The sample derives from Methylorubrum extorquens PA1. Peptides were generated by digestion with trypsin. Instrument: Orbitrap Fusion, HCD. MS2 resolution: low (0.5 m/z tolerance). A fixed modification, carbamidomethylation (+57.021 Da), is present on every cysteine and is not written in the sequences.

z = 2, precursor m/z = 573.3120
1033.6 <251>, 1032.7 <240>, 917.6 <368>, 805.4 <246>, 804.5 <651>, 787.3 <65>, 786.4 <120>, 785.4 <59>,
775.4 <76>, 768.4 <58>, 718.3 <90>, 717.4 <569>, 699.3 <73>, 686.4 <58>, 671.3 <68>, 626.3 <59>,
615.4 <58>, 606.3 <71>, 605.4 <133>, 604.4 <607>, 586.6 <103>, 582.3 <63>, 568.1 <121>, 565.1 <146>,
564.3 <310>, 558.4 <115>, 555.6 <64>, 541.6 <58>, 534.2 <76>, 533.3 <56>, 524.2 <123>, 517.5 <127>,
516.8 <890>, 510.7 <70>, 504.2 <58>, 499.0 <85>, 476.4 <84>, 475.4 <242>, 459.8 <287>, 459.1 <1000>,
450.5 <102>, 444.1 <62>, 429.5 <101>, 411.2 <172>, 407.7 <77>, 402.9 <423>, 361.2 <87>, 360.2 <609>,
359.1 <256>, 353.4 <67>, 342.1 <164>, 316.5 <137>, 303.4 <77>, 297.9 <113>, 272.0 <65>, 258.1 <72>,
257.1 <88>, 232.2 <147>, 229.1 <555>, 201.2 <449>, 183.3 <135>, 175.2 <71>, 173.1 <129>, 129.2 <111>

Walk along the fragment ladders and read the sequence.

The precursor's neutral mass is 1144.609 Da, given m/z 573.3120 and charge 2+.

y series from the C-terminal end, starting value H2O + H+ (19.018):
y1 175.2: +156.2 = R
y2 232.2: +57.0 = G
y3 360.2: +128.0 = K/Q
y4 475.4: +115.2 = D
y5 604.4: +129.0 = E
y6 717.4: +113.0 = L/I
y7 804.5: +87.1 = S
y8 917.6: +113.1 = L/I
y9 1032.7: +115.1 = D
From the last y ion to the intact peptide (MH+): 112.9 = L/I

b series from the N-terminal end, starting value H+ (1.007):
b2 229.1: +228.1 = tentatively D + L/I, or E + V, or M + P, or N + N, order unknown
b3 342.1: +113.0 = L/I
b? 671.3: +329.2 = a stretch of undetermined residues
b? 786.4: +115.1 = D
Gap from the last b ion to MH+ - H2O: 341.2 = a stretch of undetermined residues

The spectrum matches IDLSLEDKGR, whose calculated mass is 1144.609 Da. The mass differences alone cannot distinguish L from I or K from Q.

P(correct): 99%
Ion assignments: 175.2 y1; 201.2 a2; 229.1 b2; 232.2 y2; 342.1 b3; 360.2 y3; 361.2 y3 M+1; 402.9 y7^2; 411.2 b4-H2O; 450.5 y8-H2O^2; 459.1 y8^2; 475.4 y4; 476.4 y4 M+1; 516.8 y9^2; 524.2 b5-H2O; 564.3 prec-H2O^2; 604.4 y5; 605.4 y5 M+1; 671.3 b6; 699.3 y6-H2O; 717.4 y6; 718.3 y6 M+1; 768.4 b7-H2O; 786.4 b7; 787.3 b7 M+1; 804.5 y7; 805.4 y7 M+1; 917.6 y8; 1032.7 y9